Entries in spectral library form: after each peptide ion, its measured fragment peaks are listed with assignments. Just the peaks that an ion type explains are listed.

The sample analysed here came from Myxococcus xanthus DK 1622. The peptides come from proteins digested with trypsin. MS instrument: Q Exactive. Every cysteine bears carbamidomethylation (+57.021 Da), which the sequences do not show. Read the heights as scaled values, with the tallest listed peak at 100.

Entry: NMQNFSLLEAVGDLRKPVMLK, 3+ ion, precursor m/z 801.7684
218.096: 100 "a2"
229.064: 15 "b2-17"
246.091: 39 "b2"
260.197: 20 "y2"
374.149: 52 "b3"
391.237: 21 "y3"
492.823: 17 "y8(2+)"
587.359: 23 "y5"
663.905: 22 "y12(2+)"
728.423: 31 "y13(2+)"
784.962: 53 "y14(2+)"
841.506: 34 "y15(2+)"
885.022: 85 "y16(2+)"
958.553: 52 "y17(2+)"
984.647: 33 "y8"
1007.069: 23 "y18-17(2+)"
1015.579: 81 "y18(2+)"
1071.094: 45 "y19-17(2+)"
1079.609: 44 "y19(2+)"
1156.694: 41 "y10"
1255.753: 18 "y11"
1326.791: 29 "y12"
1455.833: 28 "y13"
1568.912: 15 "y14"
Confidence: confident

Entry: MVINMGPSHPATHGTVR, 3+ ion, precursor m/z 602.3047
167.093: 9 "int. HG-28"
175.119: 13 "y1"
195.088: 17 "int. HG"
203.121: 100 "a2"
211.119: 4 "int. TH-28"
228.134: 17 "int. IN"
231.116: 53 "b2"
239.114: 36 "int. TH"
246.092: 6 "int. NM"
296.135: 7 "int. THG"
327.204: 4 "int. VIN"
379.172: 7 "int. GPSH"
419.729: 8 "y8(2+)"
432.257: 31 "y4"
479.255: 5 "y9-18(2+)"
488.259: 11 "y9(2+)"
569.316: 8 "y5"
580.302: 11 "y11(2+)"
608.813: 31 "y12(2+)"
670.362: 5 "y6"
674.333: 17 "y13(2+)"
722.845: 6 "y14-17(2+)"
731.354: 20 "y14(2+)"
741.400: 7 "y7"
779.386: 4 "y15-17(2+)"
787.897: 19 "y15(2+)"
838.453: 93 "y8"
975.517: 9 "y9"
1159.600: 6 "y11"
1216.611: 6 "y12"
Confidence: confident